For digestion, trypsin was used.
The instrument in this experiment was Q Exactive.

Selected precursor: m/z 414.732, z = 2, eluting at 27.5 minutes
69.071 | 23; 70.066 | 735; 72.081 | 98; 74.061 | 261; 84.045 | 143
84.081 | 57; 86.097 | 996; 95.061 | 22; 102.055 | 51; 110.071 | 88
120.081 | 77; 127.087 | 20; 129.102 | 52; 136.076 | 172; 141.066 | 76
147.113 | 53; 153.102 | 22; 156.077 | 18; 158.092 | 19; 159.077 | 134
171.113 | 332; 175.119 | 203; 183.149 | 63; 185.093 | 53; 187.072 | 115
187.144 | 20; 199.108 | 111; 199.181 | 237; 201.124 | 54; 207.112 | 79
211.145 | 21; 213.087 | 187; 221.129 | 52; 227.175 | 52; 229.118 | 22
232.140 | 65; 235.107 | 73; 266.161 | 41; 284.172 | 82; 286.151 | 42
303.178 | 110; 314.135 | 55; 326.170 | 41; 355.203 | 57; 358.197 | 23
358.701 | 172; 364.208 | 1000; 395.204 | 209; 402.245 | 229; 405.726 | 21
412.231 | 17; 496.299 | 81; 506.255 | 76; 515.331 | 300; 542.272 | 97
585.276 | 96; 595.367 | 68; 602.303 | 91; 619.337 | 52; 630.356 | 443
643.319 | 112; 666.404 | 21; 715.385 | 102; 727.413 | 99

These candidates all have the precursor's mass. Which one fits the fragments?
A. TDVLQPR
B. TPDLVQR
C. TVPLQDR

Final answer: B, TPDLVQR. Compare the matched b and y ions: 3 for A, 9 for B and 4 for C.

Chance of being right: 0.99
Peaks accounted for: 364.208 = y6^2 | 86.097 = imm. L/I | 70.066 = imm. P | 630.356 = y5 | 171.113 = a2 | 515.331 = y4 | 74.061 = a1 | 402.245 = y3 | 175.119 = y1 | 213.087 = int PD | 84.045 = imm. Q-NH3 | 199.108 = b2 | 303.178 = y2 | 727.413 = y6 | 72.081 = imm. V | 355.203 = y6-H2O^2 | 314.135 = b3 | 201.124 = int DL-CO | 185.093 = int PD-CO | 286.151 = y2-NH3 | 326.170 = int PDL | 229.118 = int DL | 405.726 = precursor-H2O^2 | 158.092 = y1-NH3